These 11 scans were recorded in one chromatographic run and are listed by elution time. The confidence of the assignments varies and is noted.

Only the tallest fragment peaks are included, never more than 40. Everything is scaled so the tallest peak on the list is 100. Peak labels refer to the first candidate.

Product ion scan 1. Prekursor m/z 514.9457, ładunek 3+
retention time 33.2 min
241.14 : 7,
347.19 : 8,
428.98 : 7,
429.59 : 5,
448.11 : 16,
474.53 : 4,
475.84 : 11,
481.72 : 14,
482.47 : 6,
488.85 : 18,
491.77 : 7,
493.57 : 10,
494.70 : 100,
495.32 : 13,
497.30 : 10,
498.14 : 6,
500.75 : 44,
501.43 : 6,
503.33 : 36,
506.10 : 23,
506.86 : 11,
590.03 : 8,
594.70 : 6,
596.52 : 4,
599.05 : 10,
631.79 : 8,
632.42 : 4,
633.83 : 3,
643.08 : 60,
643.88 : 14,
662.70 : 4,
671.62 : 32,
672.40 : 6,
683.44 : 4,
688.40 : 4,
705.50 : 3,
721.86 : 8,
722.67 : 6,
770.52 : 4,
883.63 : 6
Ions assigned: y3 +VTK (347.19), y6 +KDD (705.50), y12++ (643.08), y13++ +G (671.62), y13+++ (448.11), y14++ +T (721.86), y14+++ (481.72), b12++ (599.05), y6-NH3 (688.40), b3-H2O (241.14), b12-H2O++ (590.03)
Best hit: [+43.0058]-GTGPGGRIVKDDVTK - very weak

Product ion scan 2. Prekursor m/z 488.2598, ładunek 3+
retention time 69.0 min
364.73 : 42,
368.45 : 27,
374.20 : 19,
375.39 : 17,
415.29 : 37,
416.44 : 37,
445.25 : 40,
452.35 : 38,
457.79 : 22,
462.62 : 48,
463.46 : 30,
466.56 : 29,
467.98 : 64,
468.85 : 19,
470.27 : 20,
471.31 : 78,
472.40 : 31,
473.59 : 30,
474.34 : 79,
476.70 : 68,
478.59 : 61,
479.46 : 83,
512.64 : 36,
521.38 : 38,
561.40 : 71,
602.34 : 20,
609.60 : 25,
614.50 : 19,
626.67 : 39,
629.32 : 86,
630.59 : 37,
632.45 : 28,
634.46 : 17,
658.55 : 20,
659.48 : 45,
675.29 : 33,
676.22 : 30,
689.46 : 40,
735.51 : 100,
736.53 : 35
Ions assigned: y4 (374.20), y5 +F (521.38), y6 +L (634.46), y7 +T (735.51), y7++ (368.45), b5 (629.32), b6++ +V (364.73), b7++ +T (415.29), b11++ (630.59), y9-H2O++ (466.56), y7 iso1 (736.53)
Best hit: [+57.0215]-REGNDVTLFAVGK - moderate

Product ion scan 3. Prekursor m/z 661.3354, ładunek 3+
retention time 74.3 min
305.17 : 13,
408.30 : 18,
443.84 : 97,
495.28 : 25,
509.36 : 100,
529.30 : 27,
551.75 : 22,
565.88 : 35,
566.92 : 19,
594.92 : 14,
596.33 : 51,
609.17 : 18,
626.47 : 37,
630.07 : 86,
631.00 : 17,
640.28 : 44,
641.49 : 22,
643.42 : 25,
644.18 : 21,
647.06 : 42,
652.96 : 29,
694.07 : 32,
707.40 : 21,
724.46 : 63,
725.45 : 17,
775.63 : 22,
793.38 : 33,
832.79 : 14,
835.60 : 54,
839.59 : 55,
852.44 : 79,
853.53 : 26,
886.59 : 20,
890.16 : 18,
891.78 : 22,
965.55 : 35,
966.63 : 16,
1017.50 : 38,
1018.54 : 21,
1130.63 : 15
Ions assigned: y3 +TGK (305.17), y5 +YQ (596.33), y6 +Q (724.46), y7 +Q (852.44), y8 +I (965.55), y14++ (835.60), y15++ +L (891.78), b7++ (408.30), b8 +A (886.59), b8++ (443.84), b9 +M (1017.50), b9++ (509.36), b10 +I (1130.63), b10++ (565.88), b11++ +Q (630.07), b12++ +Q (694.07), b13++ +Y (775.63), b14++ +Q (839.59), b15++ +T (890.16), y6-NH3 (707.40), y6 iso1 (725.45), y7 iso1 (853.53), y8 iso1 (966.63), b9 iso1 (1018.54)
Best hit: [+43.0058]-GVLHVHEAMIQQYQTGK - moderate

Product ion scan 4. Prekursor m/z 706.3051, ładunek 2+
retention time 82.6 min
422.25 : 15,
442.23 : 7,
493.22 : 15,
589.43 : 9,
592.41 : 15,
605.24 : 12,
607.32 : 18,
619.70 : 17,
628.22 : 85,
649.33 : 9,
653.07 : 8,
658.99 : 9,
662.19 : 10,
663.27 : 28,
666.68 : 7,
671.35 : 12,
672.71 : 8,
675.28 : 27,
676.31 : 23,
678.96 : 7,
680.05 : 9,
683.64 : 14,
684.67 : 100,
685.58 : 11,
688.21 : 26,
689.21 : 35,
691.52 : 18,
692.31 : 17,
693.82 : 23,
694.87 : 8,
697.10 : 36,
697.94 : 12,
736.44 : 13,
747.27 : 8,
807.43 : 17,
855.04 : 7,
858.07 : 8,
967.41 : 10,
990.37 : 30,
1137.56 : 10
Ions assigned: y3 +FQK (422.25), y4 +A (493.22), y5 +N (607.32), y6 +E (736.44), y7 +A (807.43), y8 +C[+57.0215] (967.41), y10++ +C[+57.0215]Q (628.22), b4 (605.24), b8 (990.37), b9 +F (1137.56), precursor-H2O++ (697.10)
Best hit: [+43.0058]-LC[+57.0215]QC[+57.0215]AENAFQK - strong
Monoisotopic mass: 1410.6020 Da; Share of listed intensity explained: 35%; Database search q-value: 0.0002; Protein's organism: Bacillus subtilis

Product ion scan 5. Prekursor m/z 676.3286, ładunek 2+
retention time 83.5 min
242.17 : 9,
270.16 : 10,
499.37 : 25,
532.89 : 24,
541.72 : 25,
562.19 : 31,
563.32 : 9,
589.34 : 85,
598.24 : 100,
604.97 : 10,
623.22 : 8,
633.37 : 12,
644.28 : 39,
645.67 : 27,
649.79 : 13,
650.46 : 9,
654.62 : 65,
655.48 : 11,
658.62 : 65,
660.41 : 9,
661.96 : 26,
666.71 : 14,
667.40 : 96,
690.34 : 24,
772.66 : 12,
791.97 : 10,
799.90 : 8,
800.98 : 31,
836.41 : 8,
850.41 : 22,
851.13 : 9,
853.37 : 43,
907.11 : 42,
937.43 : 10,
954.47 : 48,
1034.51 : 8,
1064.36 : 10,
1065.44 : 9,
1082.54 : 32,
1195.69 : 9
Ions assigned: y5 (562.19), y6 +Q (690.34), y7 +Y (853.37), y8 +T (954.47), y9 +Q (1082.54), y9++ (541.72), y10 +I (1195.69), y10++ (598.24), b2 +[+43.0058]-II (270.16), b4 +QT (499.37), b8 (1034.51), y7-NH3 (836.41), y8-NH3 (937.43), y9-H2O++ (532.89), b5-H2O (644.28), a2 (242.17), precursor-H2O++ (667.40), y5 iso1 (563.32)
Best hit: [+43.0058]-IIQTYQDENGK - strong
Monoisotopic mass: 1350.6416 Da; Share of listed intensity explained: 52%; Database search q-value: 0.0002; Protein's organism: Bacillus subtilis

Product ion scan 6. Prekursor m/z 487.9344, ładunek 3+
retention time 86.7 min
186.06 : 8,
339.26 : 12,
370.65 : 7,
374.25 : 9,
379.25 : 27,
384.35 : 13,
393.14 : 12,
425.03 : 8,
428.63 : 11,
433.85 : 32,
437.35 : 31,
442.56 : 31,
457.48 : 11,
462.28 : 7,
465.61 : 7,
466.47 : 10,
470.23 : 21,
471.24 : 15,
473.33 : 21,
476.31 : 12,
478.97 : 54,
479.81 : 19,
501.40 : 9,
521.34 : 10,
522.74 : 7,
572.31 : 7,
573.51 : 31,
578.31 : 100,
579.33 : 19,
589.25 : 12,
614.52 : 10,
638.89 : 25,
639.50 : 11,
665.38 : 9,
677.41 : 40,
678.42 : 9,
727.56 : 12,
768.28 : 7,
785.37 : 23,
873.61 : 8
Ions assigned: y4 (374.25), y5 +F (521.34), y6 +G (578.31), y7 +V (677.41), y7++ (339.26), y9 +PV (873.61), y9++ (437.35), y10++ +K[+43.0058] (522.74), y11++ +T (573.51), y12++ +M (638.89), b5 (589.25), b7 +PV (785.37), b7++ (393.14), b8++ +V (442.56), b5-NH3 (572.31), b7-NH3 (768.28), b7-H2O++ (384.35), b8-H2O++ (433.85), b9-H2O++ (462.28), y6 iso1 (579.33), y7 iso1 (678.42)
Best hit: ANMTK[+43.0058]PVVGFIGGK - strong
Monoisotopic mass: 1460.7810 Da; Share of listed intensity explained: 61%; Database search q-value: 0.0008; Protein's organism: Bacillus subtilis

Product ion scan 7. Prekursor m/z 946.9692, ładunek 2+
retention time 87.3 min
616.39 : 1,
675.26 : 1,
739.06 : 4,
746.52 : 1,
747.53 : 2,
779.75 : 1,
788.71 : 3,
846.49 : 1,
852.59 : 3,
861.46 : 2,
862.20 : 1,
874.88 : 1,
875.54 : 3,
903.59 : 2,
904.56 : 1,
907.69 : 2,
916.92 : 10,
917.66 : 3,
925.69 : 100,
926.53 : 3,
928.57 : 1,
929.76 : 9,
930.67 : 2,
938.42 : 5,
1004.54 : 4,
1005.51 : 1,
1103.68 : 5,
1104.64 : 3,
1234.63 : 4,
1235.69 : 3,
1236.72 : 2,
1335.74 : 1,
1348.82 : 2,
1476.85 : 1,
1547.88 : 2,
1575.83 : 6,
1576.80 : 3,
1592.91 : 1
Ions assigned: b7 (875.54), b8 +E (1004.54), b9 +V (1103.68), b10 +M (1234.63), b12++ +NQ (739.06), b13 +V (1575.83), b13++ (788.71), b8 iso1 (1005.51), b9 iso1 (1104.64), b10 iso1 (1235.69), b13 iso1 (1576.80)
Best hit: RQENFAEEVMNQVK[+43.0058]K - moderate; alternatively RQENFAEEVMNQVKK[+43.0058] - very weak
Protein's organism: Bacillus subtilis

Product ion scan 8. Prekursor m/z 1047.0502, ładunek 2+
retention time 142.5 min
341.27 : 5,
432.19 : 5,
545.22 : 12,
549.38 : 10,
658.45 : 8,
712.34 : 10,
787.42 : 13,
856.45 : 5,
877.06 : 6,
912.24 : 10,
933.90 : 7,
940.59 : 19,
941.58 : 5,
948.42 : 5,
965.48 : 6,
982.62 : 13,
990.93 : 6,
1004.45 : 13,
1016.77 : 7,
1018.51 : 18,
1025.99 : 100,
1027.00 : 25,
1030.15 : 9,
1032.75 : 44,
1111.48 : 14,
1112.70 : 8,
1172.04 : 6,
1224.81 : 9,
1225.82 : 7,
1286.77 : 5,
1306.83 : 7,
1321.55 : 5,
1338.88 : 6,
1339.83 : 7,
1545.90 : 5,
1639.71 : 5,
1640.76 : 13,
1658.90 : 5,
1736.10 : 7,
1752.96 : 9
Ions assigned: y5 (549.38), y6 +Y (712.34), y8 +DL (940.59), y9 +K[+43.0058] (1111.48), y10 +L (1224.81), y11 +N (1338.88), y15 (1752.96), y15++ (877.06), b3 +NII (341.27), b9 (982.62), b9-NH3 (965.48), y8 iso1 (941.58), y10 iso1 (1225.82)
Best hit: NIILDDANLK[+43.0058]DLYLMSAK - strong
Monoisotopic mass: 2092.0874 Da; Share of listed intensity explained: 25%; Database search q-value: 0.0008; Protein's organism: Bacillus subtilis

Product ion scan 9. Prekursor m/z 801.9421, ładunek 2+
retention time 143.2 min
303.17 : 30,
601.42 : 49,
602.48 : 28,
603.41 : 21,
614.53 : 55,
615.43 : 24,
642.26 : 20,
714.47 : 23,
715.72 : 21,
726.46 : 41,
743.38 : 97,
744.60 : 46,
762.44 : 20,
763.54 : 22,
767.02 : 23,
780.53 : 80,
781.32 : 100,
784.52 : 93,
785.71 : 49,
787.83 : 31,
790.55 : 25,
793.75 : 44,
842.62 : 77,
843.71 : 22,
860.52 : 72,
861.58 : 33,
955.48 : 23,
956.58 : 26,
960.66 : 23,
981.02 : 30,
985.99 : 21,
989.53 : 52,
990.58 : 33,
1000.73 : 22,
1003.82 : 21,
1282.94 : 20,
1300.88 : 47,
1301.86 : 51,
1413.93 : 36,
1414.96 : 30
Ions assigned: y5 (601.42), y6 +I (714.47), y7 +K (842.62), y9 +AS (1000.73), b7-H2O (743.38), precursor-NH3++ (793.75), y7 iso1 (843.71)
Best hit: [+43.0058]-VVFDVASKIPDELK - very weak

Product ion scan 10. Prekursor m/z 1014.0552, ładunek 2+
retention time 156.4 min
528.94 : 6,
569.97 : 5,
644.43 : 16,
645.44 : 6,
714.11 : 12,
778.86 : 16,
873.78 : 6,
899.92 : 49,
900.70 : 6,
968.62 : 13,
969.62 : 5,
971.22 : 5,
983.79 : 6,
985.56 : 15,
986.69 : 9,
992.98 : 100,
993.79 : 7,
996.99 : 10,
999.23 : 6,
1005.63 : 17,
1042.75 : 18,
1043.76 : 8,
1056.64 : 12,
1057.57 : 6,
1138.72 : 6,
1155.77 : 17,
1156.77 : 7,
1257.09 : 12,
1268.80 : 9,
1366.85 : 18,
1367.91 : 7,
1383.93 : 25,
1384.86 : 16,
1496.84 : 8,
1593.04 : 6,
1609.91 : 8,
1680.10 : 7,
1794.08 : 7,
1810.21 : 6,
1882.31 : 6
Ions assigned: y6 (644.43), y10 (1042.75), y13++ +RLD (714.11), y14++ +E (778.86), y16++ +LE (899.92), b8 (985.56), b9 +A (1056.64), b9++ (528.94), b10 +V (1155.77), b11 +L (1268.80), b12 +D (1383.93), b13 +I (1496.84), b14 +L (1609.91), b16 +SI (1810.21), b8-NH3 (968.62), b10-NH3 (1138.72), b12-NH3 (1366.85), b14-NH3 (1593.04), y6 iso1 (645.44), b8-NH3 iso1 (969.62), b8 iso1 (986.69), y10 iso1 (1043.76), b9 iso1 (1057.57), b10 iso1 (1156.77), b12-NH3 iso1 (1367.91), b12 iso1 (1384.86)
Best hit: [+43.0058]-ADLEERLDAVLDILSIAK - weak; alternatively [+43.0058]-ADLEERLDAVLDIISIAK - weak

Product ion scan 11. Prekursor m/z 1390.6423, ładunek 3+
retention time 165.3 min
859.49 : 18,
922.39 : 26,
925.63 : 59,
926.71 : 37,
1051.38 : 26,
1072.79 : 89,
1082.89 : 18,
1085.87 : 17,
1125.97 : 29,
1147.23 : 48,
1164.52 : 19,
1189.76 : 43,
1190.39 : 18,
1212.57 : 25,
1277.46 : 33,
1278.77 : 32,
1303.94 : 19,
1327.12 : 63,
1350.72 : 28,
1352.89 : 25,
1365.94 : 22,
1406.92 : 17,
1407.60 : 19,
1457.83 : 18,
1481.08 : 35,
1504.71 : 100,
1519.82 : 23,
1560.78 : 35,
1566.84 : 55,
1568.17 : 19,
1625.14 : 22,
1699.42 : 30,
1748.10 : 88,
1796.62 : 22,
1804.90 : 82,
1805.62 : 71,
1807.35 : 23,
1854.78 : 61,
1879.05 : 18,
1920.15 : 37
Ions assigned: y9 (925.63), y10 +F (1072.79), y12 +YD (1350.72), y14 +SE (1566.84), y21++ (1212.57), y27++ (1560.78), y28++ +E (1625.14), b7 (922.39), b8 +E (1051.38), b9 +L (1164.52), b10 +L (1277.46), b12 +EL (1519.82), b19++ (1189.76), y9 iso1 (926.71)
Best hit: [+57.0215]-C[+57.0215]DMVDDEELLELVEMEVRDLLSEYDFPGDDVPVVK - very weak

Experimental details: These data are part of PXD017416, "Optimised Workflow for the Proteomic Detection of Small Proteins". Sample species: Bacillus subtilis subsp. subtilis str. 168. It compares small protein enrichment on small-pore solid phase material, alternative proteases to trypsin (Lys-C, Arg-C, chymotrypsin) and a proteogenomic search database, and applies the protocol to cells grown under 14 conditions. Recorded for this sample: strain: 168 trp+; material: cells; extract: Lys-C digest; method: LTQ Orbitrap Elite, CID. The peptides result from digestion with trypsin. Tandem mass spectra were obtained by CID. Fragments were measured at unit resolution, so match them within 0.5 m/z.